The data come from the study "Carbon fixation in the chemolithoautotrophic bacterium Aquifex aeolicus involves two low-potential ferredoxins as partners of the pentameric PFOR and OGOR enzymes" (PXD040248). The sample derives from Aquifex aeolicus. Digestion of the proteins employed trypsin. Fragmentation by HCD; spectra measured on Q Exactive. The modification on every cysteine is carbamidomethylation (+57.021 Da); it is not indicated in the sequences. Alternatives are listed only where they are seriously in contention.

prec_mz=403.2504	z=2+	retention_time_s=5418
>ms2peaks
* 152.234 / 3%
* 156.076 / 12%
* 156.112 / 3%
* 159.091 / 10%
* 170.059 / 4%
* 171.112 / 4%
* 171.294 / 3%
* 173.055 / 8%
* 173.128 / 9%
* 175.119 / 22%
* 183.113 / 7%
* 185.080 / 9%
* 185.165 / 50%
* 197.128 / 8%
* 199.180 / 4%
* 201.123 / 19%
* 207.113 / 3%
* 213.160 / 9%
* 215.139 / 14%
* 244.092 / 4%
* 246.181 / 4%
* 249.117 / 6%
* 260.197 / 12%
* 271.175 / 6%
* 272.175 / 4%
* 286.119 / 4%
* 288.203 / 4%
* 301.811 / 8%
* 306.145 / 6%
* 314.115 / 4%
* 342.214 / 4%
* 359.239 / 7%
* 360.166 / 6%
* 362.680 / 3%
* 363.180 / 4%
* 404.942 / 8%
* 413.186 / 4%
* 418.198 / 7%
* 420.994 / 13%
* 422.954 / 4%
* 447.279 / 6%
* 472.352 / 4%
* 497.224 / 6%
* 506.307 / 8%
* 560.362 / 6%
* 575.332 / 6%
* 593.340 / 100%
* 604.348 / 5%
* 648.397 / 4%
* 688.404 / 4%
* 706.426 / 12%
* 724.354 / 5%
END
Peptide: VISFALR (0.99)
Chemical formula: C38H64N10O9 | Calculated mass: 804.4858 Da | Share of listed intensity explained: 55% | Species: Aquifex aeolicus | Observed mass: 804.486 Da | Specificity: one end was not made by the enzyme
Interpreted peaks:
ion	m/z
y1	175.119
y2	288.203
y3	359.239
y4	506.307
y5	593.340
y6	706.426
b2	213.160
y2-NH3	271.175
y3-NH3	342.214
y5-H2O	575.332
a2	185.165
internal-IS-CO	173.128
internal-IS-H2O	183.113
internal-IS	201.123
internal-SFA	306.145